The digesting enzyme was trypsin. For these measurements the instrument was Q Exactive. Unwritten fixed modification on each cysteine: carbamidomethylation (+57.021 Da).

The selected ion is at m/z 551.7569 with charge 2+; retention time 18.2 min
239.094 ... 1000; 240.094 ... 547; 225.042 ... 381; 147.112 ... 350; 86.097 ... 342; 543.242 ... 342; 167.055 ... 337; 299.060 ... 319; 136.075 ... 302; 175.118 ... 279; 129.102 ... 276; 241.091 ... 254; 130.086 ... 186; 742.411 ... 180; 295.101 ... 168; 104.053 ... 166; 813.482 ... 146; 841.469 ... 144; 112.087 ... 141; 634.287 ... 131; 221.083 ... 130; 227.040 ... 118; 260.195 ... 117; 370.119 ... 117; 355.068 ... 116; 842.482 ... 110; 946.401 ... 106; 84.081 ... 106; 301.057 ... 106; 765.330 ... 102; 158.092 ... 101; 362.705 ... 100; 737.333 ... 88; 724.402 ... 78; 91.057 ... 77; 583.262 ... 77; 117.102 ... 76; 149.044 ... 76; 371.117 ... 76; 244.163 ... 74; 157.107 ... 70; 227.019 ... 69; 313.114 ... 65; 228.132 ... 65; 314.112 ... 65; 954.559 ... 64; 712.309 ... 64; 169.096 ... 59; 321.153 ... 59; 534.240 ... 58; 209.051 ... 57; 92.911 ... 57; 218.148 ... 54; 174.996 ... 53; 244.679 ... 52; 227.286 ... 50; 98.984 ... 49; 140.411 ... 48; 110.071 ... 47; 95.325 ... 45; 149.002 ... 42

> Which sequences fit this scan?
RAYENMYR, probability 99%

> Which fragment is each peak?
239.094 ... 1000 [?]; 240.094 ... 547 [?]; 225.042 ... 381 [?]; 147.112 ... 350 [?]; 86.097 ... 342 [?]; 543.242 ... 342 [precursor-NH3++]; 167.055 ... 337 [?]; 299.060 ... 319 [?]; 136.075 ... 302 [immonium Y]; 175.118 ... 279 [y1]; 129.102 ... 276 [?]; 241.091 ... 254 [?]; 130.086 ... 186 [?]; 742.411 ... 180 [?]; 295.101 ... 168 [?]; 104.053 ... 166 [immonium M]; 813.482 ... 146 [?]; 841.469 ... 144 [?]; 112.087 ... 141 [immonium R-NH3]; 634.287 ... 131 [b5]; 221.083 ... 130 [?]; 227.040 ... 118 [?]; 260.195 ... 117 [?]; 370.119 ... 117 [?]; 355.068 ... 116 [?]; 842.482 ... 110 [?]; 946.401 ... 106 [y7]; 84.081 ... 106 [?]; 301.057 ... 106 [?]; 765.330 ... 102 [b6]; 158.092 ... 101 [y1-NH3]; 362.705 ... 100 [?]; 737.333 ... 88 [a6]; 724.402 ... 78 [?]; 91.057 ... 77 [?]; 583.262 ... 77 [y4]; 117.102 ... 76 [?]; 149.044 ... 76 [?]; 371.117 ... 76 [?]; 244.163 ... 74 [?]; 157.107 ... 70 [y1-H2O]; 227.019 ... 69 [?]; 313.114 ... 65 [?]; 228.132 ... 65 [?]; 314.112 ... 65 [?]; 954.559 ... 64 [?]; 712.309 ... 64 [y5]; 169.096 ... 59 [?]; 321.153 ... 59 [y2-NH3]; 534.240 ... 58 [?]; 209.051 ... 57 [?]; 92.911 ... 57 [?]; 218.148 ... 54 [?]; 174.996 ... 53 [?]; 244.679 ... 52 [?]; 227.286 ... 50 [?]; 98.984 ... 49 [?]; 140.411 ... 48 [?]; 110.071 ... 47 [?]; 95.325 ... 45 [?]; 149.002 ... 42 [?]

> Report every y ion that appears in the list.
y1, y4, y5 and y7.

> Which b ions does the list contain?
b5 and b6.

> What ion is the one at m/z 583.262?
Ion y4 is the peak at m/z 583.262: the last 4 residues (NMYR), charge 1+.

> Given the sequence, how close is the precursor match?
Computed m/z 551.7586, giving -3.0 ppm error.